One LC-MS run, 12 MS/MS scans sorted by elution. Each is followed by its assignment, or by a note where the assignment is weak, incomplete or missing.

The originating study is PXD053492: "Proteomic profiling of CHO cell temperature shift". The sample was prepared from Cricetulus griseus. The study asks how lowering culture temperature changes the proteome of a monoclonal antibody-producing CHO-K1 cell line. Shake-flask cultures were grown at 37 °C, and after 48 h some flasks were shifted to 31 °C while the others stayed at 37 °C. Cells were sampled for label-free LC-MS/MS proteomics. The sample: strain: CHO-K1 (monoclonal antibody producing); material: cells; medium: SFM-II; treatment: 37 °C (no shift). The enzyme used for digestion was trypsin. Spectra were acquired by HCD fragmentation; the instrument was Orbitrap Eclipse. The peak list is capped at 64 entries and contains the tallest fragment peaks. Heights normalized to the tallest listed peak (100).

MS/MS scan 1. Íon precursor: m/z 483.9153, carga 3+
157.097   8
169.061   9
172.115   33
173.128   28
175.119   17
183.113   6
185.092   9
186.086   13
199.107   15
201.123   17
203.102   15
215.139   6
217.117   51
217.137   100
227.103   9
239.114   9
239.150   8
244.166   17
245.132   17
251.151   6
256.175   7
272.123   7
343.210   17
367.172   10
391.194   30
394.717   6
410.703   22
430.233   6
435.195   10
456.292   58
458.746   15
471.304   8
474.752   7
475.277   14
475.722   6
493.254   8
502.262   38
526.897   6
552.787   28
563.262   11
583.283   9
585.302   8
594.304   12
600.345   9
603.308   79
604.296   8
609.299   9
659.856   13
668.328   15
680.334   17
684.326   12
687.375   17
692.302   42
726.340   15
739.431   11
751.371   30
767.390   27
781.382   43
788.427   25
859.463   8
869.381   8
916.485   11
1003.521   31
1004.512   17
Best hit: MITTSGATSEKPAR
Confidence: very high, 99%
Calculated mass: 1448.7293 Da
Share of listed intensity explained: 39%
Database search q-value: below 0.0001
Taxon: Cricetulus griseus
Observed mass: 1448.724 Da
Peak identities: y1 (175.12) | y3 (343.21) | y4 (471.30) | y5 (600.35) | y6 (687.38) | y7 (788.43) | y7 2+ (394.72) | y8 (859.46) | y8 2+ (430.23) | y9 (916.49) | y9 2+ (458.75) | y10 (1003.52) | y10 2+ (502.26) | y11 2+ (552.79) | y12 2+ (603.31) | y13 2+ (659.86) | b2 (245.13) | y10-H2O 2+ (493.25) | y12-H2O 2+ (594.30) | a2 (217.14)

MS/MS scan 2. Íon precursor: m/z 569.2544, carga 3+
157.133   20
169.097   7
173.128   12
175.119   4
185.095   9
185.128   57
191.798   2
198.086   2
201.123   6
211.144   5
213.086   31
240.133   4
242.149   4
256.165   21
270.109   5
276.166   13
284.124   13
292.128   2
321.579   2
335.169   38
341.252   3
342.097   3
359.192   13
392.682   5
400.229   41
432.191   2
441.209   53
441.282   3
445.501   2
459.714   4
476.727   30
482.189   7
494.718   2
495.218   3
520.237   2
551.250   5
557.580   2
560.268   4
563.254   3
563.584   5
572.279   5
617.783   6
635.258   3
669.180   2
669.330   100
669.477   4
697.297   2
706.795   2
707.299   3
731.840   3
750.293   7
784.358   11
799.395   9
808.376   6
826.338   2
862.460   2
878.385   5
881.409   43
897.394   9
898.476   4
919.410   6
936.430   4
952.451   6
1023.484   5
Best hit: QDDLDLQKDDEDTR
Confidence: high, 90%
Calculated mass: 1704.7439 Da
Share of listed intensity explained: 10%
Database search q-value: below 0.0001
Observed mass: 1704.741 Da
Peak identities: y1 (175.12) | y2 (276.17) | y4 (520.24) | y5 (635.26) | y6 (750.29) | y7 (878.39) | y9 2+ (560.27) | y10 2+ (617.78) | y12 2+ (731.84) | y8-H2O 2+ (494.72) | y8-NH3 2+ (495.22) | b3-NH3 (342.10) | b12-H2O 2+ (706.80) | prec-H2O 3+ (563.25) | prec-NH3 3+ (563.58) | b12-H2O 2+ M+1 (707.30)
Probable co-eluting peptide: LAAPDPGDPQR, 2+, precursor 568.79. Ions: b2 (185.13) | b3 (256.17) | y3 (400.23) | y5 (572.28) | y6 (669.33) | y7 (784.36) | y8 (881.41) | y9 (952.45) | y10 (1023.48)

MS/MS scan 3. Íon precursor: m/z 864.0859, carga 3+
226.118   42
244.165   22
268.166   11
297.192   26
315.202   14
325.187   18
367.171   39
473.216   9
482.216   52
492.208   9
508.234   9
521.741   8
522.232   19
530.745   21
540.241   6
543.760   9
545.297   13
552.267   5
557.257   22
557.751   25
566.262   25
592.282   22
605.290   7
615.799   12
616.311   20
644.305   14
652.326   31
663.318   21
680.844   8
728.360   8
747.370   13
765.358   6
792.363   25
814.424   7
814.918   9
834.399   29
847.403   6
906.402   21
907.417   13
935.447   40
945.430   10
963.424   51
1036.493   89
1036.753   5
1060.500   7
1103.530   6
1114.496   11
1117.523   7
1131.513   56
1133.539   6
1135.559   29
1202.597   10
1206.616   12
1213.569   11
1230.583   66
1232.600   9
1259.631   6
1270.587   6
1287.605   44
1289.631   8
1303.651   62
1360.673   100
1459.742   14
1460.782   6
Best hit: HSAAPQAENGPAVGPAVTTSMATEAPK
Confidence: very high, 99%
Calculated mass: 2589.2493 Da
Share of listed intensity explained: 83%
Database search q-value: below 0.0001
Observed mass: 2589.236 Da
Peak identities: y2 (244.17) | y3 (315.20) | y7 (747.37) | y8 (834.40) | y9 (935.45) | y10 (1036.49) | y11 (1135.56) | y13 (1303.65) | y13 2+ (652.33) | y14 (1360.67) | y14 2+ (680.84) | y15 (1459.74) | y17 2+ (814.42) | b4 (367.17) | b6 (592.28) | b7 (663.32) | b8 (792.36) | b9 (906.40) | b10 (963.42) | b10 2+ (482.22) | b11 2+ (530.75) | b12 (1131.51) | b12 2+ (566.26) | b13 (1230.58) | b13 2+ (615.80) | b14 (1287.61) | b14 2+ (644.31) | y3-H2O (297.19) | b11-H2O 2+ (521.74) | b11-NH3 2+ (522.23) | b12-NH3 (1114.50) | b12-H2O 2+ (557.26) | b12-NH3 2+ (557.75) | b14-NH3 (1270.59) | internal-PQ (226.12) | internal-PAV (268.17) | internal-GPAV (325.19) | internal-PQAEN (540.24)

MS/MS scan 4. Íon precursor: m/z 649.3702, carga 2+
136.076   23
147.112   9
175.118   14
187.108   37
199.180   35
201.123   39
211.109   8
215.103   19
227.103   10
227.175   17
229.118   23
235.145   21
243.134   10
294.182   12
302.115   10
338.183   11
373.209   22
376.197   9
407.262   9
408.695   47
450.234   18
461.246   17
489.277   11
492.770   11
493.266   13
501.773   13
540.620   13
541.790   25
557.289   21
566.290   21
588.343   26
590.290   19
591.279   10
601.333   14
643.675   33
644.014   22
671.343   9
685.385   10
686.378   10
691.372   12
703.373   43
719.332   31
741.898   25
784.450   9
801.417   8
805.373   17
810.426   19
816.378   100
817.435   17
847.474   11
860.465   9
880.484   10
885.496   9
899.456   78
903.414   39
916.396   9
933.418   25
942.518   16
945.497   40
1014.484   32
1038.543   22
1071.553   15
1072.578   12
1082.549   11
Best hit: LLEGTVVNVPEK
Confidence: high, 90%
Calculated mass: 1296.7289 Da
Share of listed intensity explained: 11%
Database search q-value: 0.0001
Observed mass: 1296.726 Da
Peak identities: y1 (147.11) | y3 (373.21) | y6 (685.39) | y7 (784.45) | y8 (885.50) | y9 (942.52) | y10 (1071.55) | b2 (227.18) | a2 (199.18)
Probable co-eluting peptide: DVAKEFDQLSPEESQAR, 3+, precursor 650.31. Ions: y1 (175.12) | b2 (215.10) | y4 (461.25) | y6 (719.33) | y7 (816.38) | y8 (903.41) | b8 (933.42)

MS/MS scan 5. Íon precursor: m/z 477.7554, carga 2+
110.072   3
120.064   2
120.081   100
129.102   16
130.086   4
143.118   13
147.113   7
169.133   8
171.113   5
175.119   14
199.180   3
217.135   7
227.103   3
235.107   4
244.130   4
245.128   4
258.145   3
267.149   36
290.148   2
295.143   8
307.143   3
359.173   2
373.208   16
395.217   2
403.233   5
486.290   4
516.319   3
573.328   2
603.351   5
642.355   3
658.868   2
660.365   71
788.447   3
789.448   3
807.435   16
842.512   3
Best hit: FFGSILDR
Confidence: very high, 99%
Calculated mass: 953.4971 Da
Share of listed intensity explained: 69%
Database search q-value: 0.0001
Observed mass: 953.496 Da
Peak identities: y1 (175.12) | y2 (290.15) | y3 (403.23) | y4 (516.32) | y5 (603.35) | y6 (660.37) | y7 (807.44) | b2 (295.14) | y6-H2O (642.36) | y7-H2O 2+ (395.22) | a2 (267.15) | internal-GSI (258.15) | imm(F) (120.08)

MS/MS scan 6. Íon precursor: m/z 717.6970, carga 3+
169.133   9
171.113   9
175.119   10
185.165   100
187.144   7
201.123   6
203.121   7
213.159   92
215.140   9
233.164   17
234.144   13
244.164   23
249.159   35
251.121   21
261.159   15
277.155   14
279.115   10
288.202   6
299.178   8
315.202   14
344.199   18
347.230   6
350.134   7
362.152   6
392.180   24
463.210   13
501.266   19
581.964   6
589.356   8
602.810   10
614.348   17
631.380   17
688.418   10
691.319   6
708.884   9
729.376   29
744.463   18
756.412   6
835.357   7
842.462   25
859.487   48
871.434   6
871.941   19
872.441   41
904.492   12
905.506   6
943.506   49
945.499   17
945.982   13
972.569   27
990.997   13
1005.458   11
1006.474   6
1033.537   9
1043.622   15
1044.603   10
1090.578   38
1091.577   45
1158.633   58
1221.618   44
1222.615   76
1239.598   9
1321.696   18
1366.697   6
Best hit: AVC[Carbamidomethyl]GFHLGYLESEVELISK
Confidence: high, 90%
Calculated mass: 2150.0718 Da
Share of listed intensity explained: 8%
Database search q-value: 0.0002
Observed mass: 2150.069 Da
Peak identities: y2 (234.14) | y3 (347.23) | y5 (589.36) | y6 (688.42) | y8 (904.49) | y9 (1033.54) | y12 (1366.70) | y17 2+ (991.00) | b2 (171.11) | b9 (1005.46)
Probable co-eluting peptide: IVMFTIDIGEAPK, 2+, precursor 717.39. Ions: b2 (213.16) | y2 (244.16) | y3 (315.20) | b3 (344.20) | y5 (501.27) | y6 (614.35) | y7 (729.38) | y8 (842.46) | y9 (943.51) | y10 (1090.58) | y11 (1221.62)

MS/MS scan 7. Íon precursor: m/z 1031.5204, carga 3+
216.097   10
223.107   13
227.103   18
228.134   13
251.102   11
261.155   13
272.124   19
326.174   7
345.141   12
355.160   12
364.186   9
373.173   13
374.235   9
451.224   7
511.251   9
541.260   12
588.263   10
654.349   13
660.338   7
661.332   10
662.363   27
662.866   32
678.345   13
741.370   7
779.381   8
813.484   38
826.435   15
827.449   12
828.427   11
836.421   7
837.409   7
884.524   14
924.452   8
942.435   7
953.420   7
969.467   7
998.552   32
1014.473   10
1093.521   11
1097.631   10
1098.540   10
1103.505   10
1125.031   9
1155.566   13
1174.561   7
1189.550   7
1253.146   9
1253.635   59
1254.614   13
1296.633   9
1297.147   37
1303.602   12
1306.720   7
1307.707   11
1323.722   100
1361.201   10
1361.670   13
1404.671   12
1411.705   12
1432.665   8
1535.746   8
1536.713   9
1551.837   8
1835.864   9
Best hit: SYLSQVTYSSPVTENLPEVNAPTQLINK
Confidence: high, 90%
Calculated mass: 3091.5714 Da
Share of listed intensity explained: 44%
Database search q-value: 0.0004
Observed mass: 3091.539 Da
Peak identities: y2 (261.16) | y3 (374.24) | y7 (813.48) | y8 (884.52) | y9 (998.55) | y10 (1097.63) | y12 (1323.72) | y12 2+ (662.36) | b2 (251.10) | b3 (364.19) | b4 (451.22) | b6 (678.35) | b7 (779.38) | b6-H2O (660.34) | b8-H2O (924.45) | a2 (223.11) | internal-SSP (272.12) | internal-TEN (345.14) | internal-PEVNA (511.25) | internal-PVTEN (541.26) | y12 2+ M+1 (662.87)

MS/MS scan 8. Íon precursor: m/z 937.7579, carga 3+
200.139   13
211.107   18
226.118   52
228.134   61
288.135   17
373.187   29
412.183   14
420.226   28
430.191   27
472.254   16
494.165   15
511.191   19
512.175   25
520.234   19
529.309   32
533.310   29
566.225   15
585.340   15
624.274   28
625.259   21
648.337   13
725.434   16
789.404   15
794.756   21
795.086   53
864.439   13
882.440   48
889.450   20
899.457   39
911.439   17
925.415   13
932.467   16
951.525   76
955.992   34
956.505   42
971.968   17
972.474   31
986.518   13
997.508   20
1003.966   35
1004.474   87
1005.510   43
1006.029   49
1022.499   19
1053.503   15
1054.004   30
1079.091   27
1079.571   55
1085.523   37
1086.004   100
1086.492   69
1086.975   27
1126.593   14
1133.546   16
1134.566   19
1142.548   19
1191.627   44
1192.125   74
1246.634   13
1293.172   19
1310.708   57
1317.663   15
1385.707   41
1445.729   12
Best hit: EGGGNNLYGEEM[Oxidation]VQALEQLKDSEER
Confidence: high, 90%
Calculated mass: 2810.2665 Da
Share of listed intensity explained: 17%
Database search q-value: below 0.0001
Taxon: Cricetulus griseus
Observed mass: 2810.252 Da
Peak identities: y4 (520.23) | y9 (1133.55) | y10 (1246.63) | y11 (1317.66) | y12 (1445.73) | y17 2+ (1003.97) | y18 2+ (1085.52) | y17-CH4SO 2+ (971.97) | y18-CH4SO 2+ (1053.50) | b6-H2O (511.19) | b6-NH3 (512.18) | b7-H2O (624.27) | b7-NH3 (625.26) | y17-CH4SO 2+ M+1 (972.47) | y18-CH4SO 2+ M+1 (1054.00)
Probable co-eluting peptide: LNSDPQFVLAQNVGTTHDLLDIC[Carbamidomethyl]LK, 3+, precursor 937.81. Ions: b2 (228.13) | y3 (420.23) | b4 (430.19) | y4 (533.31) | y5 (648.34) | y9 (1126.59) | y12 (1385.71)

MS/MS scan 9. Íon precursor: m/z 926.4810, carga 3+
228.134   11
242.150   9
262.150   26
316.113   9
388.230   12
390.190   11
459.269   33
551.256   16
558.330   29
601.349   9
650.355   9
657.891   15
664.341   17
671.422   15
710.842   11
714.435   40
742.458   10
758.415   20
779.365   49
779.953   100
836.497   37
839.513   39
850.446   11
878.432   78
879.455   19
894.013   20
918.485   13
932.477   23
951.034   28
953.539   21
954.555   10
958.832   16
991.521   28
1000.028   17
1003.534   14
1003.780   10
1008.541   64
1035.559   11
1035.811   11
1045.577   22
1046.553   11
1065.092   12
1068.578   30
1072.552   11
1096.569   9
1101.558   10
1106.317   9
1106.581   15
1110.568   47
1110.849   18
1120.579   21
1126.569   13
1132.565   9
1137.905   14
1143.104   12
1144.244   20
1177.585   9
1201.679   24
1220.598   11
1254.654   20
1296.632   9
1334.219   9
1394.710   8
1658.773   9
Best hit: QLQSPLIVQLC[Carbamidomethyl]DQWDNPALVANVR
Confidence: high, 90%
Calculated mass: 2776.4330 Da
Share of listed intensity explained: 17%
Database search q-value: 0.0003
Observed mass: 2776.421 Da
Peak identities: y3 (388.23) | y4 (459.27) | y5 (558.33) | y6 (671.42) | y7 (742.46) | y8 (839.51) | y9 (953.54) | y10 (1068.58) | y11 (1254.65) | b2 (242.15) | b6-NH3 (650.36)

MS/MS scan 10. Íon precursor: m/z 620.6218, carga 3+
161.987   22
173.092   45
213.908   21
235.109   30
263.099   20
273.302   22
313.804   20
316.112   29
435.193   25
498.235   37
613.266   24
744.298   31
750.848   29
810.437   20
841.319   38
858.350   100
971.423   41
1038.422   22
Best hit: AEDFIVDVINMDYGMK
Confidence: high, 90%
Calculated mass: 1858.8481 Da
Share of listed intensity explained: 63%
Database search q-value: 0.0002
Observed mass: 1858.844 Da
Peak identities: y4 (498.24) | y5 (613.27) | y6 (744.30) | y7 (858.35) | y8 (971.42) | b3 (316.11) | y7-NH3 (841.32) | a2 (173.09) | internal-DF (263.10)

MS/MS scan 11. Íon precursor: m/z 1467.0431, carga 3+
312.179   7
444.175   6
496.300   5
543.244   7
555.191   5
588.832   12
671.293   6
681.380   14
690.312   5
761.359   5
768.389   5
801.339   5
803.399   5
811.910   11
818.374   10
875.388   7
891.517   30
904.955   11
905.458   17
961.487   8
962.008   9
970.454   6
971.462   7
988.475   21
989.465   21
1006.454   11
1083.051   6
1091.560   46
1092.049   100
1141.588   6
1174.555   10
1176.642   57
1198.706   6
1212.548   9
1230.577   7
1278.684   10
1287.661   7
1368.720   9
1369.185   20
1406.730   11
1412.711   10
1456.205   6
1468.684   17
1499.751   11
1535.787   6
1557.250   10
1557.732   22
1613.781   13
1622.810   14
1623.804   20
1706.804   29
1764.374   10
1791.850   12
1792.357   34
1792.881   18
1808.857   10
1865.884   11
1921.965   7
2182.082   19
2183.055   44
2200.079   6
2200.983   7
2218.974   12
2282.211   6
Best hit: VQADEQFGIWLDSSSPEQTVPYLWSEETPSTPIGQAIHR
Confidence: high, 90%
Calculated mass: 4398.1081 Da
Share of listed intensity explained: 47%
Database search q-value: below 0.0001
Observed mass: 4398.107 Da
Peak identities: y2 (312.18) | y4 (496.30) | y6 (681.38) | y8 (891.52) | y11 (1176.64) | y11 2+ (588.83) | y13 (1406.73) | y14 (1535.79) | y14 2+ (768.39) | y15 (1622.81) | y15 2+ (811.91) | y16 (1808.86) | y16 2+ (904.96) | y17 (1921.97) | y17 2+ (961.49) | y19 (2182.08) | y19 2+ (1091.56) | b5 (543.24) | b6 (671.29) | b7 (818.37) | b8 (875.39) | b9 (988.48) | b10 (1174.56) | b11 (1287.66) | y15-NH3 2+ (803.40) | y16-NH3 (1791.85) | y19-NH3 2+ (1083.05) | b7-NH3 (801.34) | b9-H2O (970.45) | b9-NH3 (971.46) | b20-NH3 (2200.98) | internal-QADE (444.18) | y16 2+ M+1 (905.46) | y15 M+1 (1623.80)

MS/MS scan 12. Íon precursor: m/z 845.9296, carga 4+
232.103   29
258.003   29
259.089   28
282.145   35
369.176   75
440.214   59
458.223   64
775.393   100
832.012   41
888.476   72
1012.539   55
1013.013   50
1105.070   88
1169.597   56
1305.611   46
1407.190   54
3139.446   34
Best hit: [Acetyl]-ASVSALTEELESVTNELHAIDIQIQELTER
Confidence: low, 60%
Observed mass: 3379.689 Da
Peak identities: y6 (775.39) | y7 (888.48) | y19 2+ (1105.07) | y20 2+ (1169.60) | b5 (458.22) | b3-H2O (282.15) | b4-H2O (369.18) | b5-H2O (440.21)